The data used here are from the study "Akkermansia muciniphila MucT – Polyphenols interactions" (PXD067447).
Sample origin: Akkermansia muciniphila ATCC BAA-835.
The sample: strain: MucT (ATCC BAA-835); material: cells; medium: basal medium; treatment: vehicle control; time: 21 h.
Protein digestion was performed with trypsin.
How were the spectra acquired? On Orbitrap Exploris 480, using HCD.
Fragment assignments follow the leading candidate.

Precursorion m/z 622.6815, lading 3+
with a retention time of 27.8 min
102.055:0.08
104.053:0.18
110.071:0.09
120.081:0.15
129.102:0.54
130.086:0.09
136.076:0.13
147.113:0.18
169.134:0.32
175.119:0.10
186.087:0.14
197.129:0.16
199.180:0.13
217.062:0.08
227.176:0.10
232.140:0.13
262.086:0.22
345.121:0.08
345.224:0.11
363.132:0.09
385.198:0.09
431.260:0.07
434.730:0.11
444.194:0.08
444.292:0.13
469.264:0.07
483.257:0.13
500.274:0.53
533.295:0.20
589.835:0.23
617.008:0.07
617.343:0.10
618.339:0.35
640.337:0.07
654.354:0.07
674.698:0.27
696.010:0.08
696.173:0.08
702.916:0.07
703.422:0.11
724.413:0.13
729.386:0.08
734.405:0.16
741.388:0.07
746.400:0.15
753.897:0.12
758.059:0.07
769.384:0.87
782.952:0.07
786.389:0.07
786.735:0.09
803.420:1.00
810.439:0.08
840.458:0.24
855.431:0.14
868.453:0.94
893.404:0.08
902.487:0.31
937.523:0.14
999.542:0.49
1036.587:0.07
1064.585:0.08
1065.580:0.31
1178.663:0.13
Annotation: y1 147.11, y4 431.26, y7 724.41, y10 937.52, y10++ 469.26, y12 1065.58, y12++ 533.30, y13 1178.66, y13++ 589.84, y15++ 702.92, b2 262.09, b3 363.13, y1-H2O 129.10, y1-NH3 130.09, b3-H2O 345.12, b4-H2O 444.19, b8-H2O 840.46, precursor-NH3+++ 617.01, int(GAG) 186.09, imm M 104.05, imm H 110.07, precursor-NH3+++ isotope 617.34, y15++ isotope 703.42
Call: M[+15.9949]NTVLIIGAGGVGHVVANK - firm
Formula: C81H140N24O24S; Theoretical neutral mass: 1865.0193 Da; Bond coverage: 9 of 18; Taxon: Akkermansia muciniphila; Neutral mass: 1865.023 Da; Stretches of unproven order: M1-N2, G8-A9, G10-V12, G13-V15, V16-N18